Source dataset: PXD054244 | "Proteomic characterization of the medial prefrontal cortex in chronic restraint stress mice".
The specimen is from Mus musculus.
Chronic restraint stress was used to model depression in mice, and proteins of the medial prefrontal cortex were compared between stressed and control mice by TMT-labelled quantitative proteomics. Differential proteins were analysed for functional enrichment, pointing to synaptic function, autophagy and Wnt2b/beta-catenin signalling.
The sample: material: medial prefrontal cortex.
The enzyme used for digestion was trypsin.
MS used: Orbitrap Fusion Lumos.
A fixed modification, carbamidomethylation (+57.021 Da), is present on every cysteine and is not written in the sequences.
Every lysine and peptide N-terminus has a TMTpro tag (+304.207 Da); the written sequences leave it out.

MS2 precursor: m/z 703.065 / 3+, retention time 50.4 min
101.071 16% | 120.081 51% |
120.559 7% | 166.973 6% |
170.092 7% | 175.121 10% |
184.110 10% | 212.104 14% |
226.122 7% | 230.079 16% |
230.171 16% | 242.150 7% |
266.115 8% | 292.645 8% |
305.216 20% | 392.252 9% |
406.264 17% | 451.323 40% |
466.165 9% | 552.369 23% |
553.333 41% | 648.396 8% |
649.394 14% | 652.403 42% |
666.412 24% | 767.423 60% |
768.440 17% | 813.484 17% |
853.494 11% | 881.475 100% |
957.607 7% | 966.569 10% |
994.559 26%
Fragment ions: imm. Q 101.071 | imm. F 120.081 | int. DN 230.079 | int. IQ 242.150 | tag ion 305.216 | b1 406.264 | y1 451.323 | y2 552.369 | b2 553.333 | y3-NH3 649.394 | b3 652.403 | y3 666.412 | y4 813.484 | b5 881.475 | a6 966.569 | b6 994.559
Leading candidate: TFVDNIQTAFNTK (99%)
PTMs: only the fixed ones
Formula: C83[13C]14H153N19[15N]4O28
Bonds covered: 9 of 12
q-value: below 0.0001
Observed mass: 2106.173 Da
Stretches of unproven order: D4-N5, Q7-A9